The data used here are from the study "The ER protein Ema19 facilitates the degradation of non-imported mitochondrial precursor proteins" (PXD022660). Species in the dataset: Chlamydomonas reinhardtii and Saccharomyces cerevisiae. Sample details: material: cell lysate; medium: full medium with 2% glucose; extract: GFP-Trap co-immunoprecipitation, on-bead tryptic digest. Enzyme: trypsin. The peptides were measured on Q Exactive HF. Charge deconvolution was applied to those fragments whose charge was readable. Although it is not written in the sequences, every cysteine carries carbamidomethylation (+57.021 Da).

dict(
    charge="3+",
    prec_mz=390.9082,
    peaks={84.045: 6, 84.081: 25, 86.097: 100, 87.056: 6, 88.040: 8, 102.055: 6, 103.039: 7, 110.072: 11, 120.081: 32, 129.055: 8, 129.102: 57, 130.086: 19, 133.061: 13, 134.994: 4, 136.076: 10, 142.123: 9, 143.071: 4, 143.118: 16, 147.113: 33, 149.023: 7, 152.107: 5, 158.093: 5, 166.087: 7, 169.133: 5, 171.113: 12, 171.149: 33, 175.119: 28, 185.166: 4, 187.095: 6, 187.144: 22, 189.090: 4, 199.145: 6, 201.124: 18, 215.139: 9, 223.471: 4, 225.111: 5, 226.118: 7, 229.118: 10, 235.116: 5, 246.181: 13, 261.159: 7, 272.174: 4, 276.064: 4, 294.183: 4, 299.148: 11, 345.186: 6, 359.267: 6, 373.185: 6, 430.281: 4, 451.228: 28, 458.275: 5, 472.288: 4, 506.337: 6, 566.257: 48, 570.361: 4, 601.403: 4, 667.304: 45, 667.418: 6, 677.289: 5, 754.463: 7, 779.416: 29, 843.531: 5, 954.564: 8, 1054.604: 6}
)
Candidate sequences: {"VVEEINKIVK": "99%"}
Modifications: none
Molecular formula: C53H95N13O16
Error: +0.7 ppm
Bonds covered: 6 of 9
Species: Saccharomyces cerevisiae
Interpreted peaks:
L/I immonium	86.097
y_1-H2O	129.102
y_1	147.113
a_2	171.149
K-NH3 immonium	84.081
y_1-NH3	130.086
y_2	246.181
y_8-H2O	954.564
y_3	359.267
b_2	199.145
E-H2O immonium	84.045
E immonium	102.055
N immonium	87.056
y_7	843.531
y_5	601.403